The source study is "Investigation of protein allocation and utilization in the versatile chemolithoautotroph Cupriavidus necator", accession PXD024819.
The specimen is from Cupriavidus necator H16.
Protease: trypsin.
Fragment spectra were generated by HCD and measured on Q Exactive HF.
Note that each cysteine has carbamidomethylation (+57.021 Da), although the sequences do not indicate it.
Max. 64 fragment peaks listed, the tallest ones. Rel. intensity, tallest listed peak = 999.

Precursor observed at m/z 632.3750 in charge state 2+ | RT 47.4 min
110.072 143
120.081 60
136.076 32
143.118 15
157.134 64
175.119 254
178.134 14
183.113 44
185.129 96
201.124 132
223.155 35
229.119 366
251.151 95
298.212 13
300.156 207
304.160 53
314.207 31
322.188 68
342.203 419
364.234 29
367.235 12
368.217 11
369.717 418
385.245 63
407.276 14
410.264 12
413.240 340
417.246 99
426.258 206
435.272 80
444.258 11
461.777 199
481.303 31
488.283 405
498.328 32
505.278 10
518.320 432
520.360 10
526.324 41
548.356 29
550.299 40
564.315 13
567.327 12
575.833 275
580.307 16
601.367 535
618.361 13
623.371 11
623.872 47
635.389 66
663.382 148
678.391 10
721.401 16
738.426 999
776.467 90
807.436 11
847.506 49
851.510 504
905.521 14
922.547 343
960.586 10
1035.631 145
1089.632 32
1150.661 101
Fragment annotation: 175.119 is y1+ +R, 304.160 is y2+ +E, 417.246 is y3+ +L, 488.283 is y4+ +A, 601.367 is y5+ +L, 738.426 is y6+ +H, 369.717 is y6++, 851.510 is y7+ +L, 426.258 is y7++, 922.547 is y8+ +A, 461.777 is y8++, 1035.631 is y9+ +L, 518.320 is y9++, 1150.661 is y10+ +D, 575.833 is y10++, 229.119 is b2+ +ID, 342.203 is b3+ +L, 413.240 is b4+ +A, 526.324 is b5+ +L, 663.382 is b6+ +H, 776.467 is b7+ +L, 847.506 is b8+ +A, 960.586 is b9+ +L, 1089.632 is b10+ +E, 721.401 is y6-NH3+, 905.521 is y8-NH3+, 201.124 is a2+, 314.207 is a3+, 385.245 is a4+, 498.328 is a5+, 635.389 is a6+, 623.371 is precursor-H2O++, 157.134 is internal LA-CO, 185.129 is internal LA, 223.155 is internal LH-CO, 251.151 is internal LH, 298.212 is internal LAL, 300.156 is internal DLA, 322.188 is internal ALH, 364.234 is internal LHL, 435.272 is internal LALH, 110.072 is imm(H)
Putative peptide: IDLALHLALER [high]
Calculated monoisotopic mass: 1262.7347 Da | Precursor error: +0.6 ppm | Matched intensity: 94% | Order taken from the database: none